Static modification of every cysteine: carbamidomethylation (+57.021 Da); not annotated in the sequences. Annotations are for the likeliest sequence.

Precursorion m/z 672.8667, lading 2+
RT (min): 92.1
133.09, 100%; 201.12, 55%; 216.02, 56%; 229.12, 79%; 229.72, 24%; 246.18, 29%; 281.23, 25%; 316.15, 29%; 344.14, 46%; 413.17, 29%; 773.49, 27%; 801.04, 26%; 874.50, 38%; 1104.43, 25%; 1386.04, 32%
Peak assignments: 246.18: y2 | 773.49: y7 | 229.12: b2 | 344.14: b3 | 201.12: a2 | 316.15: a3
Best match: DIDDLELTLAKV (more likely than not, 80%)
Precursor neutral mass: 1343.719 Da

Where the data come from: Peptides were generated by digestion with trypsin. Tandem mass spectra were obtained on Q Exactive HF.